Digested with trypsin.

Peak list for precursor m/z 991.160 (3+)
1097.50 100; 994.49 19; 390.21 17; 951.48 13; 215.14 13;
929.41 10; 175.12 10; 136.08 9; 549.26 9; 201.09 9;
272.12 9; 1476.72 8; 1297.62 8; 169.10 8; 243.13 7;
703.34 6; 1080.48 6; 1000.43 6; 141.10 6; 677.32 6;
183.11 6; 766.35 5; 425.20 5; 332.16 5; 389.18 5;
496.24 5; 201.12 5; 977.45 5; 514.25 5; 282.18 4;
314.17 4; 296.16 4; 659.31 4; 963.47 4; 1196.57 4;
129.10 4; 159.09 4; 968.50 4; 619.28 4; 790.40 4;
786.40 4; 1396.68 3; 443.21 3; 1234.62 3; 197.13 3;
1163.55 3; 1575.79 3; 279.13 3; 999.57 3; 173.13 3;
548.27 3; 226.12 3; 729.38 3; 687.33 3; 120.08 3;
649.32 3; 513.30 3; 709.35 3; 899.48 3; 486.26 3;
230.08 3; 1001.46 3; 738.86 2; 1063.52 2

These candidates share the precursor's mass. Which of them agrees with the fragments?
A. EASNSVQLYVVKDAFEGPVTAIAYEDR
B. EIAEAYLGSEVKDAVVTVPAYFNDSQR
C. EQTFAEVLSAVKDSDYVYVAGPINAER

Answer: B

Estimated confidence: confident, 99%
Labelled peaks: y9 1097.50; y3 390.21; a2 215.14; y7 929.41; y1 175.12; imm. Y 136.08; y9²⁺ 549.26; internal AE 201.09; internal AEA 272.12; b14 1476.72; y11 1297.62; internal PA 169.10; b2 243.13; b13²⁺ 703.34; y9-NH3 1080.48; internal PA-CO 141.10; b6 677.32; internal VT-H2O 183.11; y6 766.35; b4-H2O 425.20; internal PAY 332.16; b5-H2O 496.24; internal VT 201.12; b5 514.25; b3 314.17; b3-H2O 296.16; b6-H2O 659.31; y10 1196.57; y5 619.28; b7 790.40; y12 1396.68; b4 443.21; internal VP 197.13; b15 1575.79; internal VT-CO 173.13; imm. F 120.08; y11²⁺ 649.32; a5 486.26; internal ND 230.08; b14²⁺ 738.86